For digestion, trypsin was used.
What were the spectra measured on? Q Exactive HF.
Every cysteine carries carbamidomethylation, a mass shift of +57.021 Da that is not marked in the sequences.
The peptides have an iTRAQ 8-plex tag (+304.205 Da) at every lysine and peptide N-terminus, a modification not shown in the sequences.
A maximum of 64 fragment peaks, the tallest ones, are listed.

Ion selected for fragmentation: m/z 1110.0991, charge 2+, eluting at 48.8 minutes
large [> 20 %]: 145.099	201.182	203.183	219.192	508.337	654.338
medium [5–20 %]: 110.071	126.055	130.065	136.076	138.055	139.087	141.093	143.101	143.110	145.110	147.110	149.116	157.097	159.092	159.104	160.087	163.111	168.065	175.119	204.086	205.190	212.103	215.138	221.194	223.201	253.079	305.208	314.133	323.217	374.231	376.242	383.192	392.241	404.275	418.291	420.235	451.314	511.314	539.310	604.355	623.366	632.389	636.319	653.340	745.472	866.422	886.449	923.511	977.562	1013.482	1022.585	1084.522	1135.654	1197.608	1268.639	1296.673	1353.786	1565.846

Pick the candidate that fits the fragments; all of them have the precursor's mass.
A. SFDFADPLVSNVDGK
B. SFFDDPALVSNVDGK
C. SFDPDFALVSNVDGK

Candidate C.

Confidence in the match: very high, 99%
Ions assigned:
b1 392.24
y1 451.31
y2 508.34
a2 511.31
b2 539.31
y3 623.37
b3-H2O 636.32
b3 654.34
b5 866.42
y6 923.51
b6 1013.48
y7 1022.59
b7 1084.52
y8 1135.65
b8 1197.61
b9 1296.67
y10 1353.79
y12 1565.85